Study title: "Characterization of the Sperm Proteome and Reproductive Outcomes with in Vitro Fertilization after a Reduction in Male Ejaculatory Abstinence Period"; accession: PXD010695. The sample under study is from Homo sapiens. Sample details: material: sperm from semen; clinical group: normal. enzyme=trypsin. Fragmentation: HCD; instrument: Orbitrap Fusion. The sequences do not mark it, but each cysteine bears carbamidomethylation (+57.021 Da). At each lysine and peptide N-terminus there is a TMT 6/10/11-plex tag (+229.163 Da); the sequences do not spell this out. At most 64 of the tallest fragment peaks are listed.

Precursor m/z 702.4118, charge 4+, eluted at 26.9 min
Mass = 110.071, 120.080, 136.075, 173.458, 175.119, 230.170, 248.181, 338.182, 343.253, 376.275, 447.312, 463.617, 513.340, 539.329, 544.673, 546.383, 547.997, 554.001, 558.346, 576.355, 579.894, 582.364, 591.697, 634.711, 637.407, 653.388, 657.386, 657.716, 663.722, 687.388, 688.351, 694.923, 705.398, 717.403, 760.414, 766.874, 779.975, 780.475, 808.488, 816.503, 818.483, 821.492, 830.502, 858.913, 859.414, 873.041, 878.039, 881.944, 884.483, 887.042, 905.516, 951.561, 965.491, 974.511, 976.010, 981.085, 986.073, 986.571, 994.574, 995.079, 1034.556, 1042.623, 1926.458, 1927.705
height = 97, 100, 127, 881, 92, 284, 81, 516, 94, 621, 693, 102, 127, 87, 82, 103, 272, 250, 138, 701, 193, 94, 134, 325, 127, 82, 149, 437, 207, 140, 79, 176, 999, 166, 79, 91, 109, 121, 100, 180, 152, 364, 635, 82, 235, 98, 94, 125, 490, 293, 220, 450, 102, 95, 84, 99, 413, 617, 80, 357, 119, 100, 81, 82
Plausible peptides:
1. KKVDDDLGTIESLEEAK [firm, 99%]
PTMs: only the fixed ones | Molecular formula: C112[13C]16H216N24[15N]4O40 | Precursor mass error: +1.2 ppm | Explained intensity: 61% | Backbone bonds with an ion: 12 of 16 | Species: Homo sapiens
Peak labels: 230.170 (whole tag), 376.275 (y1), 447.312 (y2), 463.617 (b6 3+), 554.001 (b9 3+), 558.346 (y3-H2O), 576.355 (y3), 579.894 (b4 2+), 591.697 (b10 3+), 634.711 (b11 3+), 637.407 (b5 2+), 663.722 (b12 3+), 687.388 (y4-H2O), 694.923 (b6 2+), 705.398 (y4), 779.975 (b8 2+), 780.475 (b8 2+ isotope), 818.483 (y5), 821.492 (b9-H2O 2+), 830.502 (b9 2+), 878.039 (b10-H2O 2+), 887.042 (b10 2+), 905.516 (y6), 951.561 (b11 2+), 986.073 (b12-H2O 2+), 986.571 (b12-NH3 2+), 995.079 (b12 2+), 1034.556 (y7), 1042.623 (b13-H2O 2+)